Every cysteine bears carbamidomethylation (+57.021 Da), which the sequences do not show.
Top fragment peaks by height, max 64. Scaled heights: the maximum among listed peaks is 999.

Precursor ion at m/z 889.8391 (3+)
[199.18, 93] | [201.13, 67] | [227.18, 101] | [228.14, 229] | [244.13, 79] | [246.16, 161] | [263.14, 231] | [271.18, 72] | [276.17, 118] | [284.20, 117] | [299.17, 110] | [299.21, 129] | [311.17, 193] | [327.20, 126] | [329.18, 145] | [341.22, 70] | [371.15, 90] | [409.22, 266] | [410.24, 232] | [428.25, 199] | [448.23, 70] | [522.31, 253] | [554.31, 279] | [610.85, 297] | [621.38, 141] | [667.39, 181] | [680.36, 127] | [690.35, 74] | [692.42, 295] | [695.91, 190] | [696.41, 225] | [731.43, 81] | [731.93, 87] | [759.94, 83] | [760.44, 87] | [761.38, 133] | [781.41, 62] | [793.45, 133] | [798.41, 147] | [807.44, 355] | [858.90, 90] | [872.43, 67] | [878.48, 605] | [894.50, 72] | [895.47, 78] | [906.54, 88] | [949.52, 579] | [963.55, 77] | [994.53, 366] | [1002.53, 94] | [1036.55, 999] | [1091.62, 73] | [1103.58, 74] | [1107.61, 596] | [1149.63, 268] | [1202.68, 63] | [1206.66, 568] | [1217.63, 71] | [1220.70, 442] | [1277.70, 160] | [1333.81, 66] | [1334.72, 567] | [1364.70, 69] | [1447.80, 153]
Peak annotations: {"y2+": 246.16, "y3+": 409.22, "y4+": 522.31, "y5+": 621.38, "y6+": 692.42, "y7+": 807.44, "y8+": 878.48, "y9+": 949.52, "y10+": 1036.55, "y11+": 1149.63, "y12+": 1206.66, "y13+": 1277.70, "y14+": 1334.72, "y15+": 1447.80, "b3+": 228.14, "b4+": 327.20, "b5+": 428.25, "b9+": 798.41, "b11+": 994.53, "b12+": 1107.61, "b13+": 1220.70, "b5-H2O+": 410.24, "b13-H2O+": 1202.68, "a4+": 299.21, "internal-LI-CO": 199.18, "internal-VT": 201.13, "internal-LI": 227.18, "internal-IIG": 284.20, "internal-IGAG": 299.17, "internal-GAVT": 329.18}
Hits:
- VGAVTPASDPVLIIGAGLSAADAVLYAR, probability 0.90
PTMs: none
Molecular formula: C120H199N31O37
Error: +11.7 ppm
Backbone bonds with an ion: 20 of 27
From protein: Oxidative stress-induced growth inhibitor 1 (OSGIN1, Q9UJX0)
Order not shown by the fragments: V1-A3, P6-D9, P10-V11, A27-R28

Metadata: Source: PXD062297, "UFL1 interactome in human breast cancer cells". The biological material was derived from Homo sapiens. The study seeks binding partners of UFL1 in breast cancer cells. Flag-tagged UFL1 was pulled down from MG132-treated MDA-MB-231 cells and co-precipitated proteins identified by mass spectrometry. Cleaved with trypsin. Precursors were fragmented using HCD; instrument: Q Exactive.